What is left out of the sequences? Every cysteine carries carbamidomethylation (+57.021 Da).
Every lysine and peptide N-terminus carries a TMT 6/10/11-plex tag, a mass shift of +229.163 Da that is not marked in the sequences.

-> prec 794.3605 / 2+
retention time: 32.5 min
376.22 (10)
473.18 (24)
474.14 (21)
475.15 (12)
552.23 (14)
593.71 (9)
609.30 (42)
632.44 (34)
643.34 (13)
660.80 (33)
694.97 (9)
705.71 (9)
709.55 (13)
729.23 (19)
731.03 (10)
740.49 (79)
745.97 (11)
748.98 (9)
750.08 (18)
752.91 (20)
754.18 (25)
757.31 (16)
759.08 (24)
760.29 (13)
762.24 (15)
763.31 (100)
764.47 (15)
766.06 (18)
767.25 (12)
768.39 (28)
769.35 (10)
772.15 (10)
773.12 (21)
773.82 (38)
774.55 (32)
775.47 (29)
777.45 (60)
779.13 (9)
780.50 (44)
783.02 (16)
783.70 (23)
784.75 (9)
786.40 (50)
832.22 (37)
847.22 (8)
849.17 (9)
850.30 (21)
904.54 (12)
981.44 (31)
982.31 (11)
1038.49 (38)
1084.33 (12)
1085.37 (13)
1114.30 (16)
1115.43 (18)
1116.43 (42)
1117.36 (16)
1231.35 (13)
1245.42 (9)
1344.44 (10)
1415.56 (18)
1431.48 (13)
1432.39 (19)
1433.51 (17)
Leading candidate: EDTSEYECVAR
P(correct): 0.60
Fragment assignments:
376.22 (10) (none)
473.18 (24) (none)
474.14 (21) (none)
475.15 (12) (none)
552.23 (14) (none)
593.71 (9) (none)
609.30 (42) (none)
632.44 (34) (none)
643.34 (13) (none)
660.80 (33) (none)
694.97 (9) (none)
705.71 (9) (none)
709.55 (13) (none)
729.23 (19) (none)
731.03 (10) (none)
740.49 (79) (none)
745.97 (11) (none)
748.98 (9) (none)
750.08 (18) (none)
752.91 (20) (none)
754.18 (25) (none)
757.31 (16) (none)
759.08 (24) (none)
760.29 (13) (none)
762.24 (15) (none)
763.31 (100) (none)
764.47 (15) (none)
766.06 (18) (none)
767.25 (12) (none)
768.39 (28) (none)
769.35 (10) (none)
772.15 (10) (none)
773.12 (21) (none)
773.82 (38) (none)
774.55 (32) (none)
775.47 (29) (none)
777.45 (60) (none)
779.13 (9) (none)
780.50 (44) (none)
783.02 (16) (none)
783.70 (23) (none)
784.75 (9) (none)
786.40 (50) (none)
832.22 (37) (none)
847.22 (8) (none)
849.17 (9) (none)
850.30 (21) (none)
904.54 (12) (none)
981.44 (31) (none)
982.31 (11) (none)
1038.49 (38) (none)
1084.33 (12) (none)
1085.37 (13) (none)
1114.30 (16) (y9)
1115.43 (18) (none)
1116.43 (42) (none)
1117.36 (16) (none)
1231.35 (13) (none)
1245.42 (9) (none)
1344.44 (10) (none)
1415.56 (18) (none)
1431.48 (13) (none)
1432.39 (19) (none)
1433.51 (17) (none)

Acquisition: Sample from Sus scrofa domesticus. Sample conditions: material: lung tissue; tmt mix: control and hydrogen sulfide inhalation lung samples; fraction: fraction 4. The peptides result from digestion with trypsin. Mass spectrometer: Orbitrap Fusion Lumos. Fragmentation method: CID. MS2 resolution: low (0.5 m/z tolerance).